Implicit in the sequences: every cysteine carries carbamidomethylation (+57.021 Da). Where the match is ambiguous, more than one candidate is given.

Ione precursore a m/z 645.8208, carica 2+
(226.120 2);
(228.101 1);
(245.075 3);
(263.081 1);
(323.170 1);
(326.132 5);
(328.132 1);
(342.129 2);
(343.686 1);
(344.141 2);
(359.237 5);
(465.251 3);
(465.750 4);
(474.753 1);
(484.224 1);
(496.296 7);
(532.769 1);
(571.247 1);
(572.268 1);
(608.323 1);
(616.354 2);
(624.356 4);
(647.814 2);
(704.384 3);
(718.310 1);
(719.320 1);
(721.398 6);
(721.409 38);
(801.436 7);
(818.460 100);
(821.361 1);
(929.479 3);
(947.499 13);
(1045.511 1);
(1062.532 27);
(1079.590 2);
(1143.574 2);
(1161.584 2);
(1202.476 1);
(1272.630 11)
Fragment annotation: 359.237 = y3 +ALR, 496.296 = y4 +H, 624.356 = y5 +Q, 721.409 = y6 +P, 818.460 = y7 +P, 947.499 = y8 +E, 1062.532 = y9 +D, 1161.584 = y10 +V, 344.141 = b3 +EVD, 704.384 = y6-NH3, 801.436 = y7-NH3, 929.479 = y8-H2O, 465.251 = y8-H2O^2, 465.750 = y8-NH3^2, 1045.511 = y9-NH3, 1143.574 = y10-H2O, 326.132 = b3-H2O, 226.120 = int(PQ), 245.075 = int(DE), 323.170 = int(PPQ), 342.129 = int(DEP)
ID: EVDEPPQHALR
Assignment confidence: 99%
Alternatives: none
Modifications: none | Molecular formula: C55H87N17O19 | Mass error: -7.3 ppm | Intensity explained: 85% | Bonds covered: 8 of 10 | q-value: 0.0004 | Protein's organism: Mus musculus | Observed mass: 1289.627 Da | Specificity: one end was not made by the enzyme

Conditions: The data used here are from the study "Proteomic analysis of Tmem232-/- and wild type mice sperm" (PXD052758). The biological source of the sample is Mus musculus. Protease used: trypsin. MS used: timsTOF Pro. Fragment peaks have been charge-reduced to 1+ wherever their charge could be determined.